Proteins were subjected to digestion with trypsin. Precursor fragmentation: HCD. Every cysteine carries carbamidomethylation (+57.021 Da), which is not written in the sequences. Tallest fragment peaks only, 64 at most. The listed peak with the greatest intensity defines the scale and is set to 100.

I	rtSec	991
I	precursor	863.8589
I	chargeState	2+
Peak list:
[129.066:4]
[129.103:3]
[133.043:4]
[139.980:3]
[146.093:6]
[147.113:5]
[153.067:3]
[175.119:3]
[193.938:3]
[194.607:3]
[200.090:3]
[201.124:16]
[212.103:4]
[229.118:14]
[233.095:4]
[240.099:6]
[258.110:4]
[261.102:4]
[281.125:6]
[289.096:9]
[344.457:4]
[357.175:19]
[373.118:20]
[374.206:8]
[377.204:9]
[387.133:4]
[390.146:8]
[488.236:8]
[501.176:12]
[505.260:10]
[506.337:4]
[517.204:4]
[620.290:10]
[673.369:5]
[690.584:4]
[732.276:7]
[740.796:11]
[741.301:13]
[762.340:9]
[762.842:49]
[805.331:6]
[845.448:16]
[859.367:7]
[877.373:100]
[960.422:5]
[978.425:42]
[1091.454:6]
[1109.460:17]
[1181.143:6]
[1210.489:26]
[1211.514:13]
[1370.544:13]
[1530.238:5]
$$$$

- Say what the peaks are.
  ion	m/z
y1-H2O	129.10
immonium C(cam)	133.04
y1	147.11
a2	201.12
b2	229.12
int. TM	233.10
int. EQ-H2O	240.10
int. EQ	258.11
int. QC-CO	261.10
int. QC	289.10
b3	357.18
int. PCD	373.12
y3	377.20
int. QCT	390.15
y4-NH3	488.24
int. PCDQ	501.18
y4	505.26
b4	517.20
y5	620.29
b6-NH3	732.28
y12-H2O²⁺	740.80
y12-NH3²⁺	741.30
y13-H2O²⁺	805.33
y7-H2O	859.37
y7	877.37
y8-H2O	960.42
y8	978.43
y9-H2O	1091.45
y9	1109.46
y10	1210.49
y11	1370.54

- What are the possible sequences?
  VEQCTMTPCDQTEK (99%)

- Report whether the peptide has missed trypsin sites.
  It has none.